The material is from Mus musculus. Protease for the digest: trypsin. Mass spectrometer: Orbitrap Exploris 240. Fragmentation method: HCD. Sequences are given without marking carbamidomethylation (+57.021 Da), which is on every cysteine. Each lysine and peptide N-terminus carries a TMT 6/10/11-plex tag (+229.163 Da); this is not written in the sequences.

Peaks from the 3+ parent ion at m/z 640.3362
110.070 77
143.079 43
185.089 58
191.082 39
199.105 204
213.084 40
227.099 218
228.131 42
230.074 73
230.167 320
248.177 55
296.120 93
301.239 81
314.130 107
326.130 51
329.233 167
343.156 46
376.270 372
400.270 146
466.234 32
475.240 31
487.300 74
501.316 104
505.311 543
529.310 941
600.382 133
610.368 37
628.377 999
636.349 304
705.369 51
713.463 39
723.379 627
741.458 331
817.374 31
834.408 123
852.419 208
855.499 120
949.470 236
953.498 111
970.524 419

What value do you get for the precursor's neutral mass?
M = (m/z − 1.00728) × 3 = 1917.987 Da.

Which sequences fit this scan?
1. VAEVLNDPESMEK	high

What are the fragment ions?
{"185.089": "DP-CO internal", "199.105": "PE-CO internal", "213.084": "DP internal", "227.099": "PE internal", "228.131": "LN internal", "230.074": "ND internal", "230.167": "whole tag", "296.120": "PES-H2O internal", "301.239": "a1", "314.130": "PES internal", "329.233": "b1", "343.156": "LND internal", "376.270": "y1", "400.270": "b2", "466.234": "y6-H2O++", "475.240": "y6++", "487.300": "y2-H2O", "501.316": "a3", "505.311": "y2", "529.310": "b3", "600.382": "a4", "610.368": "b4-H2O", "628.377": "b4", "636.349": "y3", "705.369": "y4-H2O", "713.463": "a5", "723.379": "y4", "741.458": "b5", "834.408": "y5-H2O", "852.419": "y5", "855.499": "b6", "949.470": "y6", "953.498": "b7-NH3", "970.524": "b7"}

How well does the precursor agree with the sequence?
With a calculated m/z of 640.3447, the error comes to -13.3 ppm.

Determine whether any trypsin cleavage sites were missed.
None were missed.

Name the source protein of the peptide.
Kinesin light chain 1 (Klc1, O88447), residues 505 to 517.

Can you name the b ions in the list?
b1, b2, b3, b4, b5, b6 and b7.